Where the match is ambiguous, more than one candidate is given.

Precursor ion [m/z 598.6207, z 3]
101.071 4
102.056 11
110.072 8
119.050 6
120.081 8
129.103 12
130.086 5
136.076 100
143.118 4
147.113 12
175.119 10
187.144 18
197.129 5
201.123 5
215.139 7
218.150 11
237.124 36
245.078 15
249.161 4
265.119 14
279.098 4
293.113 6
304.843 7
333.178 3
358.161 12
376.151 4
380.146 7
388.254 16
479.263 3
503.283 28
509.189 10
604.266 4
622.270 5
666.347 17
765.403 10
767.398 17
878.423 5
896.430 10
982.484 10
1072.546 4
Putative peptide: TYDEILYETYN(deam)GIAK (0.99)
Modified residues: deamidation on N11 | Formula: C82H120N16O29 | Theoretical neutral mass: 1792.8407 Da | Precursor mass error: -0.2 ppm | Backbone bonds with an ion: 11 of 14 | Source protein: 1,4-dihydroxy-2-naphthoyl-CoA synthase (menB, P23966) | Measured neutral mass: 1792.840 Da
Assigned peaks: 102.06 [imm. E], 129.10 [y1-H2O], 130.09 [y1-NH3], 136.08 [imm. Y], 147.11 [y1], 201.12 [y2-NH3], 218.15 [y2], 237.12 [a2], 245.08 [internal-DE], 265.12 [b2], 279.10 [internal-YD], 293.11 [internal-YE], 358.16 [internal-DEI], 380.15 [b3], 388.25 [y4], 503.28 [y5], 509.19 [b4], 604.27 [b5-H2O], 622.27 [b5], 666.35 [y6], 767.40 [y7], 878.42 [y8-H2O], 896.43 [y8]

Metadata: Sample from Bacillus subtilis subsp. subtilis str. 168. Sample details: strain: 168. Proteolysis: trypsin. Analysis was carried out on Q Exactive.